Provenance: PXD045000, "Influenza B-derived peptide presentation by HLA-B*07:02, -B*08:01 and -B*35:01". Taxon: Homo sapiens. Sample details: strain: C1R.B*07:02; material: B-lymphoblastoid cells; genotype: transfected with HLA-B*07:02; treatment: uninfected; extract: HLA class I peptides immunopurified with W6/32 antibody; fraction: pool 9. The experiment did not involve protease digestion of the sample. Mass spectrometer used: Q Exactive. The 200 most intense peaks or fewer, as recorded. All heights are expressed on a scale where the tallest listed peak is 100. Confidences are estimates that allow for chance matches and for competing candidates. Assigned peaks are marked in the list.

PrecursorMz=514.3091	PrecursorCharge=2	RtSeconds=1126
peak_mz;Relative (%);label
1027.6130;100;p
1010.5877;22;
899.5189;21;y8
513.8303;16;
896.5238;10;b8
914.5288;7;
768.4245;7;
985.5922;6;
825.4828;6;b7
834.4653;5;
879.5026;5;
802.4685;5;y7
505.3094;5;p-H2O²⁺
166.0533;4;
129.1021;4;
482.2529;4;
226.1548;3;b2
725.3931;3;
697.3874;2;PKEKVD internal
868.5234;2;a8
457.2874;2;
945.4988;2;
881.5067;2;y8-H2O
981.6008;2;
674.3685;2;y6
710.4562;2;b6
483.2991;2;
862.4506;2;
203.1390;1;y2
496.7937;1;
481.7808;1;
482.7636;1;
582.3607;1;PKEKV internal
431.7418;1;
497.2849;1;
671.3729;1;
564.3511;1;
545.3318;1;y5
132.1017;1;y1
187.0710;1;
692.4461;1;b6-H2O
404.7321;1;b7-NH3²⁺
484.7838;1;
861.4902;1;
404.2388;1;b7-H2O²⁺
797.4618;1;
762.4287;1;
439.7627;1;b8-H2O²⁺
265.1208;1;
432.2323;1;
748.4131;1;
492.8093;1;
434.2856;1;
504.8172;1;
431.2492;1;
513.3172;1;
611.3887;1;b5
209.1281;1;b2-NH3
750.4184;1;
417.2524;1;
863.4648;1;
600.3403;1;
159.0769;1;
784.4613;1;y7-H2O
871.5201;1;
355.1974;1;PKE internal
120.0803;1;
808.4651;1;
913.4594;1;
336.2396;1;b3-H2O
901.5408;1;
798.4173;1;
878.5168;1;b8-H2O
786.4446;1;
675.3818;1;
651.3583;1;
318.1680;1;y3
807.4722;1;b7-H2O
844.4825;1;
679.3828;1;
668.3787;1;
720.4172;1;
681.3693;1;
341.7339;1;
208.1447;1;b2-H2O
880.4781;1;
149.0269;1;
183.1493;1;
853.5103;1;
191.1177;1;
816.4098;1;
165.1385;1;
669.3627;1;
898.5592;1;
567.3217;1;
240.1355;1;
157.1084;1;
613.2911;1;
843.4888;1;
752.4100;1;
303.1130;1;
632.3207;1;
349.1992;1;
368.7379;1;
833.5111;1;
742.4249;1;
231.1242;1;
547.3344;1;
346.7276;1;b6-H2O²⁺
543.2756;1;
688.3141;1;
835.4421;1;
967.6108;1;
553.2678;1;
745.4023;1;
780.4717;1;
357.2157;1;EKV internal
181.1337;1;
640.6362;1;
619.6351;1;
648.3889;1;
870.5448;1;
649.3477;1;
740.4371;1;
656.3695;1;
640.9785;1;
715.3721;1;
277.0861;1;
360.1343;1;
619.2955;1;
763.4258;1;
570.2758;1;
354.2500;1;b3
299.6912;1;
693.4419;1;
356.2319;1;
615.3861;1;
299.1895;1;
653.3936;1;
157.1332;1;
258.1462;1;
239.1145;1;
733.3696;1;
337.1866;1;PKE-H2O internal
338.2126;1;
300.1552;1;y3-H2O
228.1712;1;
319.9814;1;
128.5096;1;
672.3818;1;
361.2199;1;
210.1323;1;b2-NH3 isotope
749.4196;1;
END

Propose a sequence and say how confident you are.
{"KPKEKVDAL": "very strong, 99%"}

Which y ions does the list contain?
y1, y2, y3, y5, y6, y7 and y8.

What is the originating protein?
Protein PRRC2C (PRRC2C, Q9Y520), residues 1638 to 1646.

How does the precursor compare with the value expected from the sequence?
The deviation from the calculated m/z of 514.3109 is -3.6 ppm.

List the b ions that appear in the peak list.
b2, b3, b5, b6, b7 and b8.